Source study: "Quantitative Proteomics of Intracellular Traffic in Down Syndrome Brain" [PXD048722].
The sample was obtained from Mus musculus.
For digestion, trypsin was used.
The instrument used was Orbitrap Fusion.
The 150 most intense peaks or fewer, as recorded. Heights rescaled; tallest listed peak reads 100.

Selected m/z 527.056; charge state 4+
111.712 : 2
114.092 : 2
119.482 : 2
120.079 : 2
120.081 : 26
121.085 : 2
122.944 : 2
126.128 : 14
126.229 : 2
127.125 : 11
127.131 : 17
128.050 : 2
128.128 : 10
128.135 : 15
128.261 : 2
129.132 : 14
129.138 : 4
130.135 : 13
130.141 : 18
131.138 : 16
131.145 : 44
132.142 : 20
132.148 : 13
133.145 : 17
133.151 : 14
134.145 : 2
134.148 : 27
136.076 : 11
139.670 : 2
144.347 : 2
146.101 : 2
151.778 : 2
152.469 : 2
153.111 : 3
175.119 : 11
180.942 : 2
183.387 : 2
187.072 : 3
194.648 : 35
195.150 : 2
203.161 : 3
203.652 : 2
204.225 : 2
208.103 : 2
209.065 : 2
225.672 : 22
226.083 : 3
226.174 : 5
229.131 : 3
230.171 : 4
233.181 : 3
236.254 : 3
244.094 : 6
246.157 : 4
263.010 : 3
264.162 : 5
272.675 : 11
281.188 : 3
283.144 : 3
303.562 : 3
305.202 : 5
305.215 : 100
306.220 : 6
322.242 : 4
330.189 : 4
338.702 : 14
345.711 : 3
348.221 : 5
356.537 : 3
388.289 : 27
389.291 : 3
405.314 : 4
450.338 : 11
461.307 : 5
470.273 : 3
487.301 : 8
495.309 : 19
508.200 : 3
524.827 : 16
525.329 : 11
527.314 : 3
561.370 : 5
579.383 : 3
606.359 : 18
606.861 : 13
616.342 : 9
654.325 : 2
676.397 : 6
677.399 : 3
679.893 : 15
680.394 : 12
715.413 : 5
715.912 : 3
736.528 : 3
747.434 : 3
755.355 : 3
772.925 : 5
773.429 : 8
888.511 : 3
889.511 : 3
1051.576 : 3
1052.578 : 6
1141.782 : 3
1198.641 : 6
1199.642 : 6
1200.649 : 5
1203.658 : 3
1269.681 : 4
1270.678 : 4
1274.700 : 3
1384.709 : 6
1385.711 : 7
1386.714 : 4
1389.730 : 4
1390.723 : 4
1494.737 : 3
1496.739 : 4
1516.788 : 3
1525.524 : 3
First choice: K[+304.2071]QDAFYK[+304.2071]EQLAR, secure
PTMs: a TMTpro tag on K1 and a TMTpro tag on K7
Molecular formula: C83[13C]14H155N21[15N]4O26
Monoisotopic mass: 2104.1926 Da
Share of listed intensity explained: 65%
Source protein: MICOS complex subunit Mic19 (Chchd3, Q9CRB9)
Location: 136-147
Residues the ladder does not order: K1-Q2, Q9-L10
What each peak is: 305.215 cleaved tag, 131.145 reporter ion, 134.148 reporter ion, 120.081 imm F, 132.142 reporter ion, 606.359 y7++, 130.141 reporter ion, 127.131 reporter ion, 133.145 reporter ion, 524.827 y6++, 131.138 reporter ion, 679.893 y8++, 128.135 reporter ion, 126.128 reporter ion, 129.132 reporter ion, 338.702 b3++, 133.151 reporter ion, 132.148 reporter ion, 606.861 y7++ isotope, 130.135 reporter ion, 680.394 y8++ isotope, 136.076 imm Y, 127.125 reporter ion, 525.329 y6++ isotope, 175.119 y1, 272.675 b2-NH3++, 128.128 reporter ion, 616.342 y5, 487.301 y4, 773.429 y10++ isotope, 676.397 b3, 306.220 cleaved tag isotope, 715.413 y9++, 772.925 y10++, 561.370 b2, 129.138 reporter ion, 330.189 b3-NH3++, 405.314 a1, 246.157 y2, 281.188 b2++, 747.434 b4, 715.912 y9++ isotope, 677.399 b3 isotope, 470.273 y4-NH3, 229.131 y2-NH3, 134.145 reporter ion, 121.085 imm F isotope